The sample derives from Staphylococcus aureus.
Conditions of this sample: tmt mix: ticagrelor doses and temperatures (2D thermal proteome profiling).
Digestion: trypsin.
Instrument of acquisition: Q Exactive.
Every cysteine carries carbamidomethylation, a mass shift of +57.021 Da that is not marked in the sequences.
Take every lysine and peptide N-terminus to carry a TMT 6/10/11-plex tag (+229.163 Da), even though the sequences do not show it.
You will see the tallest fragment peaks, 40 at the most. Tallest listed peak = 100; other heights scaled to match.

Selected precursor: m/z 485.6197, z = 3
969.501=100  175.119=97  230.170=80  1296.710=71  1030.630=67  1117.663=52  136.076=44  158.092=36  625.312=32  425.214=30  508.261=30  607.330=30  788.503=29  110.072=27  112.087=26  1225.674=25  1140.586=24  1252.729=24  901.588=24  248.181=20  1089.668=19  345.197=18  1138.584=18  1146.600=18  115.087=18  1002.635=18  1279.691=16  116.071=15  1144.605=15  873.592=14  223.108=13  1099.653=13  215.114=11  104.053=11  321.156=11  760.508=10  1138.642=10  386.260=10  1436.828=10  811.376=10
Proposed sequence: SNKLESYR
Estimated confidence: 0.90
Modified residues: only the fixed ones; Calculated monoisotopic mass: 1453.8295 Da; Precursor error: +5.4 ppm; Intensity explained: 51%; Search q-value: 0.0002
Ions assigned: {"112.087": "imm. R-NH3", "136.076": "imm. Y", "158.092": "y1-NH3", "175.119": "y1", "230.170": "cleaved tag", "321.156": "y2-NH3", "425.214": "y3", "760.508": "a3", "788.503": "b3", "873.592": "a4", "901.588": "b4", "1002.635": "a5", "1030.630": "b5", "1089.668": "a6", "1099.653": "b6-H2O", "1117.663": "b6", "1138.642": "y7"}